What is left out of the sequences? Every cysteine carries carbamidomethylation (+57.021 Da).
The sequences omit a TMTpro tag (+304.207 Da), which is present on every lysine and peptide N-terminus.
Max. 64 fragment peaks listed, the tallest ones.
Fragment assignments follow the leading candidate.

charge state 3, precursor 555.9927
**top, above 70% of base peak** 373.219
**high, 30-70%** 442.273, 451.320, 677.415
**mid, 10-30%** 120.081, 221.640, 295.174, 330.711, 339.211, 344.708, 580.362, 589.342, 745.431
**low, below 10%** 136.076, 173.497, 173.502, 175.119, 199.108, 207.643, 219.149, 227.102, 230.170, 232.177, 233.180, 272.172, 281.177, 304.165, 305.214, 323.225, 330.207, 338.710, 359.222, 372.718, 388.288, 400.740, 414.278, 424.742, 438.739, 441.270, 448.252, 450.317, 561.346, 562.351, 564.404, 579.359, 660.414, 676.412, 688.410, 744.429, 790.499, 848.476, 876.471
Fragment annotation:
| m/z | ion |
|---|---|
| 451.320 | y1 +K |
| 580.362 | y2 +E |
| 677.415 | y3 +P |
| 339.211 | y3²⁺ |
| 790.499 | y4 +L |
| 442.273 | b1 +H |
| 221.640 | b1²⁺ |
| 589.342 | b2 +F |
| 295.174 | b2²⁺ |
| 688.410 | b3 +V |
| 344.708 | b3²⁺ |
| 745.431 | b4 +G |
| 373.219 | b4²⁺ |
| 876.471 | b5 +M |
| 438.739 | b5²⁺ |
| 562.351 | y2-H2O |
| 330.207 | y3-H2O²⁺ |
| 414.278 | a1 |
| 561.346 | a2 |
| 660.414 | a3 |
| 848.476 | a5 |
| 199.108 | int(PE-CO) |
| 227.102 | int(PE) |
| 304.165 | int(FVG) |
| 120.081 | immonium F |
| 305.214 | cleaved tag |
Potential peptides: {"HFVGMLPEK": "99%"}
Formula: C65[13C]14H126N14[15N]4O18S
Mass error: -0.4 ppm
Intensity explained: 86%
Cleavages seen: 8 of 8
Precursor neutral mass: 1664.956 Da

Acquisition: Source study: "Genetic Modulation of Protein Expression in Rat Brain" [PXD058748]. Sample: Rattus norvegicus. Experimental condition: material: whole brain. Proteolysis: trypsin. Fragmentation: HCD; instrument: Orbitrap Fusion.